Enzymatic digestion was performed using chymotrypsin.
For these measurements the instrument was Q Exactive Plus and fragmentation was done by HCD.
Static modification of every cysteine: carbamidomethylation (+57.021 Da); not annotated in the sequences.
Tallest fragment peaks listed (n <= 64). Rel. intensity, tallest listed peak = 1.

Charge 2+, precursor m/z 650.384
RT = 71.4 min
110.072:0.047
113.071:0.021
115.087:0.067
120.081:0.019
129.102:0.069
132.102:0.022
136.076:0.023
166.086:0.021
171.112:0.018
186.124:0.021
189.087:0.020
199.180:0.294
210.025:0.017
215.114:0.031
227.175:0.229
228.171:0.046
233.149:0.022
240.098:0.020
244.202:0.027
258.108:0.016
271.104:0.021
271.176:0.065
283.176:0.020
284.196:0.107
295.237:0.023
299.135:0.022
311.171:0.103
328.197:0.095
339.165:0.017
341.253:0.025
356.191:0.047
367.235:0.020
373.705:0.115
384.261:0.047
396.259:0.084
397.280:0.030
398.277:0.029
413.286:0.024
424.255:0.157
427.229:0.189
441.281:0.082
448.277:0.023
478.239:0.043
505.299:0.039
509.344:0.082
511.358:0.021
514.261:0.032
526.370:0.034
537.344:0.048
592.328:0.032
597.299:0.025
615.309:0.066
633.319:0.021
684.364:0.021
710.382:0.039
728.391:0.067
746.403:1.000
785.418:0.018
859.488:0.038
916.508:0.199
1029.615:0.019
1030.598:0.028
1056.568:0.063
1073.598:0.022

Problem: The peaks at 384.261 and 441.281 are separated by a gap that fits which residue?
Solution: The separation is 57.020, consistent with glycine (G) at residue mass 57.021.

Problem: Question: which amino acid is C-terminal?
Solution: Leucine or isoleucine (L/I)

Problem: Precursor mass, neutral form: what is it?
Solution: Take the m/z, subtract 1.00728, multiply what remains by 2, and you get 1298.753 Da.

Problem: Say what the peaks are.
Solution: y1 = 132.102 | internal-GL = 171.112 | internal-GK = 186.124 | internal-ST = 189.087 | a2 = 199.180 | internal-R(cit)G = 215.114 | b2 = 227.175 | y2 = 233.149 | internal-LR(cit) = 271.176 | internal-PGSG = 299.135 | internal-LR(cit)G = 328.197 | b3-NH3 = 367.235 | y8++ = 373.705 | b3 = 384.261 | a4 = 413.286 | b4-NH3 = 424.255 | internal-PGSGK = 427.229 | b4 = 441.281 | y4 = 448.277 | y5 = 505.299 | internal-PGSGKS = 514.261 | b5-NH3 = 537.344 | y6 = 592.328 | y8-H2O = 728.391 | y8 = 746.403 | y9 = 859.488 | y10 = 916.508 | y11-NH3 = 1056.568 | y11 = 1073.598

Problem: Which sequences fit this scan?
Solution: ILR(cit)GLPGSGKSTL, good, 90%